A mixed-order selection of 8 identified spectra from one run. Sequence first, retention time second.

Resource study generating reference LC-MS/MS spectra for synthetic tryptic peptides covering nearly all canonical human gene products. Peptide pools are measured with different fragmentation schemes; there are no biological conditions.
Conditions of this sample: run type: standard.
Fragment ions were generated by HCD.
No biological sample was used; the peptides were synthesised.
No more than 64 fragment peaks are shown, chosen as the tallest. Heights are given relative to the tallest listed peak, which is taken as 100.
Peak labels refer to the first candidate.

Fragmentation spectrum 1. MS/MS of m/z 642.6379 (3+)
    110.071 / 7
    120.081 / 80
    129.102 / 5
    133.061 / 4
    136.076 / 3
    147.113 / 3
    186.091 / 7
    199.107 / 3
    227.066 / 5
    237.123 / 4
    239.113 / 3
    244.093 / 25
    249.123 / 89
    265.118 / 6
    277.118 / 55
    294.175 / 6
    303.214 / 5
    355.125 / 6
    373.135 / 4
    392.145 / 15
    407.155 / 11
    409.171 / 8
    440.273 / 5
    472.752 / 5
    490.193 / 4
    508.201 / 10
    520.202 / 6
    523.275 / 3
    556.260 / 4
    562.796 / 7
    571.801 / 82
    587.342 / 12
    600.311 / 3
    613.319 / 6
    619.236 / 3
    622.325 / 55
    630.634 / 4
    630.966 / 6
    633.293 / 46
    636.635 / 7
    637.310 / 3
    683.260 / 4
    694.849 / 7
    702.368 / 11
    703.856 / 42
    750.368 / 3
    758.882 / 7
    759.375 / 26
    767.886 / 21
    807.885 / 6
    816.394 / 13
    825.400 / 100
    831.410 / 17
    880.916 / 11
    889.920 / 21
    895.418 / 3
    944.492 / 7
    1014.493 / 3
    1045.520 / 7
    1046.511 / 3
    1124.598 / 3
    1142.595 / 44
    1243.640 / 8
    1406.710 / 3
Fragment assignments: y1+ +K (147.113); y2+ +R (303.214); y3+ +H (440.273); y4+ +F (587.342); y4++ (294.175); y5+ +D (702.368); y6+ +E (831.410); y7+ +I (944.492); y7++ (472.752); y8++ +T (523.275); y9+ +P (1142.595); y9++ (571.801); y10+ +T (1243.640); y10++ (622.325); y11+ +Y (1406.710); y11++ (703.856); y12++ +Q (767.886); y13++ +D (825.400); y14++ +E (889.920); b2+ +FE (277.118); b3+ +D (392.145); b4+ +Q (520.202); y1-H2O+ (129.102); y9-H2O++ (562.796); y10-H2O++ (613.319); y11-H2O++ (694.849); y12-H2O++ (758.882); y12-NH3++ (759.375); y13-H2O++ (816.394); y14-H2O++ (880.916); a2+ (249.123); precursor-H2O+++ (636.635); int TP (199.107); int YT-CO (237.123); int DQ (244.093); int YT (265.118); int EDQ-H2O (355.125); int EDQ (373.135); int DQY (407.155); int DQYT (508.201); int DFHR (556.260); imm. H (110.071); imm. F (120.081); imm. Y (136.076)
Sequence: FEDQYTPTIEDFHRK [near certain, 99%]
Retention time: 31.2 min

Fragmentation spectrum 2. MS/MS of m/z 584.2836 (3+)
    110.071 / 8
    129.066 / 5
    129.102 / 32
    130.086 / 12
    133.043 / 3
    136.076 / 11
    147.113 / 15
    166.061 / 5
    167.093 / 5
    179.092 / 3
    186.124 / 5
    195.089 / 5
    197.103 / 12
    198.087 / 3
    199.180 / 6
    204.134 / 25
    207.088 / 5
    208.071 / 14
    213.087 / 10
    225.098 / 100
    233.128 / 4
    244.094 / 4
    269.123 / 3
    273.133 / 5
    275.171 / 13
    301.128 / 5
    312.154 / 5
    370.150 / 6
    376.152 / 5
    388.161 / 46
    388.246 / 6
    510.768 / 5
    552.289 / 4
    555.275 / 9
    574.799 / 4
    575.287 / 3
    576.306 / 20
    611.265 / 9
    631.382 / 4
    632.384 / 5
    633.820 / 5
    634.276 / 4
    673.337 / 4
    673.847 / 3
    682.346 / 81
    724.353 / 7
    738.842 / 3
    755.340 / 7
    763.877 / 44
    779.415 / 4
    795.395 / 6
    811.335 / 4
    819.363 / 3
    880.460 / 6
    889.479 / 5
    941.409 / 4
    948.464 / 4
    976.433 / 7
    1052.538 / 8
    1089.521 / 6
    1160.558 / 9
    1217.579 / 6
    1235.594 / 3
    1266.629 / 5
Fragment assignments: y1+ +K (147.113); y2+ +G (204.134); y3+ +A (275.171); y8+ (889.479); y9+ +Y (1052.538); y10++ +V (576.306); y11+ +D (1266.629); y11++ (633.820); y12++ +P (682.346); y13++ +Y (763.877); y14+++ +H (555.275); b2+ +SH (225.098); b3+ +Y (388.161); b12++ (738.842); y1-H2O+ (129.102); y1-NH3+ (130.086); y2-H2O+ (186.124); y12-H2O++ (673.337); b2-H2O+ (207.088); b3-H2O+ (370.150); a2+ (197.103); int AG (129.066); int PD (213.087); int HY-CO (273.133); int HY (301.128); int PDV (312.154); int YPD (376.152); imm. H (110.071); imm. Y (136.076)
Sequence: SHYPDVYSREELAGK [near certain, 99%]
Retention time: 23.8 min

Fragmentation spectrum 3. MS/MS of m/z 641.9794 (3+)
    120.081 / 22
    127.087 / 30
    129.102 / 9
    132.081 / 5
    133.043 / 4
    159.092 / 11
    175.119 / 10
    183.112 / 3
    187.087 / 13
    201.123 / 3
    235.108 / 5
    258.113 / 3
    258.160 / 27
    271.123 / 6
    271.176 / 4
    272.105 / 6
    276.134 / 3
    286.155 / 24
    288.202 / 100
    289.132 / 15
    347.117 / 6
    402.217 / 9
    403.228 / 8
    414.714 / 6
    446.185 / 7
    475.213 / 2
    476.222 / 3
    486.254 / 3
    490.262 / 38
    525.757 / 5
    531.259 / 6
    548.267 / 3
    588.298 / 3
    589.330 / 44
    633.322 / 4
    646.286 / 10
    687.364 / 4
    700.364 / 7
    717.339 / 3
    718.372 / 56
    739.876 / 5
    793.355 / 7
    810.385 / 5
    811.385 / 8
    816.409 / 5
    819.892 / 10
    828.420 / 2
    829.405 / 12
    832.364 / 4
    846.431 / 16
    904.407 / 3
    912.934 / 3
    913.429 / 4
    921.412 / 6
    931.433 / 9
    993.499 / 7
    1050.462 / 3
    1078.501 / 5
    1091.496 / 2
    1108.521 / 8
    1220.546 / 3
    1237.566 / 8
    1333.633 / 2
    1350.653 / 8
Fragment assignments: y1+ +R (175.119); y2+ +L (288.202); y3+ +D (403.228); y4+ +S (490.262); y5+ +V (589.330); y6+ +E (718.372); y7+ +Q (846.431); y8+ +F (993.499); y9+ +D (1108.521); y10+ +E (1237.566); y11+ +L (1350.653); y12++ +K (739.876); y13++ +C[+57.0215] (819.892); y14++ +W (912.934); b2+ +VW (286.155); b3+ +C[+57.0215] (446.185); b5+ +KL (687.364); b6+ +E (816.409); b7+ +D (931.433); b8+ +F (1078.501); y2-NH3+ (271.176); y6-H2O+ (700.364); y7-H2O+ (828.420); y7-NH3+ (829.405); y7-H2O++ (414.714); y9-NH3+ (1091.496); y10-NH3+ (1220.546); y11-NH3+ (1333.633); y13-NH3++ (811.385); b7-H2O+ (913.429); a2+ (258.160); int FQ (276.134); int C[+57.0215]K (289.132); int WC[+57.0215] (347.117); int C[+57.0215]KL (402.217); int WC[+57.0215]K (475.213); int KLED (486.254); int C[+57.0215]KLE (531.259); int WC[+57.0215]KL (588.298); imm. F (120.081); imm. C(cam) (133.043); imm. W (159.092)
Sequence: VWC[+57.0215]KLEDFQEVSDLR [near certain, 99%]
Retention time: 40.8 min

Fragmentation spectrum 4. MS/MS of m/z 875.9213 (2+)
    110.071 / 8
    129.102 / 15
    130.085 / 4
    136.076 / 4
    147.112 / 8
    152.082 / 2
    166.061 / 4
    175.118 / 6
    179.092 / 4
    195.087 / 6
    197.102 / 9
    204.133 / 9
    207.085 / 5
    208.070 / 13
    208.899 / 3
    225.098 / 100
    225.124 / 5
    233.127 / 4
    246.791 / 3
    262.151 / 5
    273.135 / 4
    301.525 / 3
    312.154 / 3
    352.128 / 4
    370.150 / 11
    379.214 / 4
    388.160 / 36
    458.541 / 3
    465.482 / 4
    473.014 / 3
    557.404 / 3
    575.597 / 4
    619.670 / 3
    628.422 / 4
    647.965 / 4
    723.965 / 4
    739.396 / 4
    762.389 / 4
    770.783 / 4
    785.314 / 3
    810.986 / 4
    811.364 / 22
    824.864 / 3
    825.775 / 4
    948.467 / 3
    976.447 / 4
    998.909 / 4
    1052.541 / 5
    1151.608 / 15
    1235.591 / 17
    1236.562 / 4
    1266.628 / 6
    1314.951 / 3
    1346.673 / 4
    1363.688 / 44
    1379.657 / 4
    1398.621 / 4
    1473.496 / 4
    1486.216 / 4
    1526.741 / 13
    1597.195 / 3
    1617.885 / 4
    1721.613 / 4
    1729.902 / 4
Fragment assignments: y1+ +K (147.112); y2+ +G (204.133); y9+ (1052.541); y10+ +V (1151.608); y11+ +D (1266.628); y12+ +P (1363.688); y13+ +Y (1526.741); b2+ +SH (225.098); b3+ +Y (388.160); y1-H2O+ (129.102); y1-NH3+ (130.085); b2-H2O+ (207.085); b3-H2O+ (370.150); a2+ (197.102); int PDV (312.154); imm. H (110.071); imm. Y (136.076)
Sequence: SHYPDVYSREELAGK [near certain, 99%]
Retention time: 24.0 min

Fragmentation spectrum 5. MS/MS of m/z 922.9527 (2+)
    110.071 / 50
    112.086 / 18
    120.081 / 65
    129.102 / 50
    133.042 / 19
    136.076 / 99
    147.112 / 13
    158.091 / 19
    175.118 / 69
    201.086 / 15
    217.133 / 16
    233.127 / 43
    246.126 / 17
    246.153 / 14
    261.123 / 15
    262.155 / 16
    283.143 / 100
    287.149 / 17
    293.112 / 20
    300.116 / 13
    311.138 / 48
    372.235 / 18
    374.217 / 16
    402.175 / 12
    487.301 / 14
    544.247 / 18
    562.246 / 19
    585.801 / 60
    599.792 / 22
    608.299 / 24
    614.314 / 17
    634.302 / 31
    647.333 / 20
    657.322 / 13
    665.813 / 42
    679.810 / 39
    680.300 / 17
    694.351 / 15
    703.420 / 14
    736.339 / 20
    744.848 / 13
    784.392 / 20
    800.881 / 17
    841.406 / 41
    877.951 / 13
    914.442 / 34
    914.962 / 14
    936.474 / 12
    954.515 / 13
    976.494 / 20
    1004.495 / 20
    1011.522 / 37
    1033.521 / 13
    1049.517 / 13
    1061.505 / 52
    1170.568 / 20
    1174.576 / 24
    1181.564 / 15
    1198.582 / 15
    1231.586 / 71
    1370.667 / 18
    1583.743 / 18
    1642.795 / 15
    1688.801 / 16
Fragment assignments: y1+ +R (175.118); y2+ +A (246.153); y3+ +Q (374.217); y4+ +L (487.301); y5+ +C[+57.0215] (647.333); y6+ +H (784.392); y7+ +G (841.406); y9+ +GL (1011.522); y10+ +Y (1174.576); y11+ +G (1231.586); y12++ +R (694.351); b2+ +FY (311.138); b4+ +FR (614.314); b8+ (1004.495); b9+ +G (1061.505); b10+ +H (1198.582); b10++ (599.792); b11++ +C[+57.0215] (679.810); b12++ +L (736.339); y1-NH3+ (158.091); y12-NH3+ (1370.667); b10-NH3+ (1181.564); a2+ (283.143); a9+ (1033.521); precursor-NH3++ (914.442); imm. H (110.071); imm. R-NH3 (112.086); imm. F (120.081); imm. C(cam) (133.042); imm. Y (136.076)
Sequence: FYFRGYGLGHC[+57.0215]LQAR [near certain, 99%]
Retention time: 33.8 min

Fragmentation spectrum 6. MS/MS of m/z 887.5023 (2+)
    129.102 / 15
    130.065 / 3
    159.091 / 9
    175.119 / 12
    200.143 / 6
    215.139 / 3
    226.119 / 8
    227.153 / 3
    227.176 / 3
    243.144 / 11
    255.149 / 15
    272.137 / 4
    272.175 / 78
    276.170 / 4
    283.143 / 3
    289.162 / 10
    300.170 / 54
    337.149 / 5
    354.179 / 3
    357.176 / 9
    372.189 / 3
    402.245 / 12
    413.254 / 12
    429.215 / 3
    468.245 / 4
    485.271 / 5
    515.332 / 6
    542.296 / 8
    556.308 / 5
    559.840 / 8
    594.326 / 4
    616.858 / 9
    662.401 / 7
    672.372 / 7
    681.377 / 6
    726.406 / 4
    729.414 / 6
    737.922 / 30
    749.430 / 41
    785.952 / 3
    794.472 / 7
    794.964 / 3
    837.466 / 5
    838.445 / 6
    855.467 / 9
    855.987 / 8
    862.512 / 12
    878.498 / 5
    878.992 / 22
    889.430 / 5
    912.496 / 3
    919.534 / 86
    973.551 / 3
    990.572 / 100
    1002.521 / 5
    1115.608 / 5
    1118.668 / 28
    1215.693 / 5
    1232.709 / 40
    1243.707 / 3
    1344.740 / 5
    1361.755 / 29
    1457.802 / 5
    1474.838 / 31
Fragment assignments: y1+ +R (175.119); y2+ +N (289.162); y3+ +I (402.245); y4+ +I (515.332); y5+ +F (662.401); y6+ +S (749.430); y7+ +I (862.512); y8+ +G (919.534); y9+ +A (990.572); y10+ +K (1118.668); y10++ (559.840); y11+ +N (1232.709); y11++ (616.858); y12+ +E (1361.755); y12++ (681.377); y13+ +L (1474.838); y13++ (737.922); b2+ +WI (300.170); b3+ +L (413.254); b4+ +E (542.296); b7+ +NKA (855.467); b8+ +G (912.496); y2-NH3+ (272.137); y9-NH3+ (973.551); y11-NH3+ (1215.693); y12-H2O++ (672.372); y13-NH3+ (1457.802); y13-NH3++ (729.414); y14-NH3++ (785.952); b7-H2O+ (837.466); b7-NH3+ (838.445); a2+ (272.175); precursor-H2O++ (878.498); precursor-NH3++ (878.992); int IL (227.176); int NK (243.144); int ENK-H2O (354.179); int LEN (357.176); int ENK (372.189); int LENK (485.271); imm. W (159.091)
Sequence: WILENKAGISFIINR [near certain, 99%]
Retention time: 47.6 min

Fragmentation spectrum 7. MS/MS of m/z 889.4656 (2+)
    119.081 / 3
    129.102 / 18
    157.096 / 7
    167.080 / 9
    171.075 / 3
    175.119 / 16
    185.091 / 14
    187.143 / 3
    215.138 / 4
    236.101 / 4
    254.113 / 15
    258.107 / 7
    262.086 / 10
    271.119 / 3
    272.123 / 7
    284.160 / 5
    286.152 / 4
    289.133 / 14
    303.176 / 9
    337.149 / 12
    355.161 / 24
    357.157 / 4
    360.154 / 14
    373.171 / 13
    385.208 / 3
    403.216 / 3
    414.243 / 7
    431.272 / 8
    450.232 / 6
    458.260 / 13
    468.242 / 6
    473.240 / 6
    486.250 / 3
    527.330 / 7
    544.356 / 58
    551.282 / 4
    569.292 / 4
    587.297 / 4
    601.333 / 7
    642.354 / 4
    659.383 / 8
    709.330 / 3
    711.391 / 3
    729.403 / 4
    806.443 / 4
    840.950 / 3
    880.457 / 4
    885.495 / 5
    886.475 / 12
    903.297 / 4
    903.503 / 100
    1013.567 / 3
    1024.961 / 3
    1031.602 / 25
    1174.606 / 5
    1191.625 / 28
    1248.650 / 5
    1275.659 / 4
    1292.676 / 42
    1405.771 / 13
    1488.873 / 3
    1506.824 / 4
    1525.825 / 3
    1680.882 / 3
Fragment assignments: y1+ +R (175.119); y2+ +Q (303.176); y3+ +K (431.272); y4+ +L (544.356); y5+ +D (659.383); y6+ +F (806.443); y7+ +P (903.503); y8+ +K (1031.602); y9+ +C[+57.0215] (1191.625); y10+ +T (1292.676); y11+ +L (1405.771); y12+ +T (1506.824); y14+ +SS (1680.882); y14++ (840.950); b2+ +PS (185.091); b3+ +S (272.123); b4+ +T (373.171); b5+ +L (486.250); b6+ +T (587.297); y2-NH3+ (286.152); y3-NH3+ (414.243); y4-NH3+ (527.330); y5-NH3+ (642.354); y7-H2O+ (885.495); y7-NH3+ (886.475); y9-NH3+ (1174.606); y10-NH3+ (1275.659); b2-H2O+ (167.080); b3-H2O+ (254.113); b4-H2O+ (355.161); b5-H2O+ (468.242); b6-H2O+ (569.292); b10-H2O++ (551.282); a2+ (157.096); a5+ (458.260); precursor-H2O++ (880.457); int TL-CO (187.143); int TL (215.138); int TC[+57.0215] (262.086); int C[+57.0215]K (289.133); int PFD (360.154); int STLT (403.216); int PFDL (473.240); int PFDLK (601.333)
Sequence: PSSTLTC[+57.0215]KPFDLKQR [near certain, 99%]
Retention time: 26.6 min

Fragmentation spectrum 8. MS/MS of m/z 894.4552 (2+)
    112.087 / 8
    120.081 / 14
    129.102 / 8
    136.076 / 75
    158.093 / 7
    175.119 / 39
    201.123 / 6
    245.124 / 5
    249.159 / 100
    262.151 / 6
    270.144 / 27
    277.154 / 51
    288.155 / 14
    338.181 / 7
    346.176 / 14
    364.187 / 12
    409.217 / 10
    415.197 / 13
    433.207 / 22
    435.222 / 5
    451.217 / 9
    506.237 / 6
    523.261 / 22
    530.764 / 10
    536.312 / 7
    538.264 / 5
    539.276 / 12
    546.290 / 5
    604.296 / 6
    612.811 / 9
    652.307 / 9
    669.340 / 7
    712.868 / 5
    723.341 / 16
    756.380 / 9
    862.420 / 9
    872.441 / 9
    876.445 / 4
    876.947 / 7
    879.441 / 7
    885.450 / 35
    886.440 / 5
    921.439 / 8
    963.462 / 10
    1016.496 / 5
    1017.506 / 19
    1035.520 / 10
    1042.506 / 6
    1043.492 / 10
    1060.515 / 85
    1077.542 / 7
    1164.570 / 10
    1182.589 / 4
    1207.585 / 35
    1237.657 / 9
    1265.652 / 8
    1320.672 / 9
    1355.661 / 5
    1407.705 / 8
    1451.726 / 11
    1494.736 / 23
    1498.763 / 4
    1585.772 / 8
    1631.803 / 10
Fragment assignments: y1+ +R (175.119); y2+ +S (262.151); y3+ +F (409.217); y4+ +N (523.261); y5+ +E (652.307); y6+ +A (723.341); y7+ +R (879.441); y9+ +PT (1077.542); y9++ (539.276); y10++ +F (612.811); y12++ +SL (712.868); y13++ +S (756.380); b2+ +YI (277.154); b3+ +S (364.187); b4+ +S (451.217); b11+ (1265.652); y1-NH3+ (158.093); y2-NH3+ (245.124); y4-NH3+ (506.237); y7-NH3+ (862.420); y8-NH3+ (963.462); y9-NH3+ (1060.515); y9-NH3++ (530.764); y10-NH3+ (1207.585); y10-NH3++ (604.296); y11-NH3+ (1320.672); y12-NH3+ (1407.705); y13-NH3+ (1494.736); b3-H2O+ (346.176); b4-H2O+ (433.207); b5-H2O+ (546.290); a2+ (249.159); a11+ (1237.657); precursor-H2O++ (885.450); int IS (201.123); int ISS-H2O (270.144); int ISS (288.155); int SSLF (435.222); imm. R-NH3 (112.087); imm. F (120.081); imm. Y (136.076)
Sequence: YISSLFPTRAENFSR [near certain, 99%]
Retention time: 38.9 min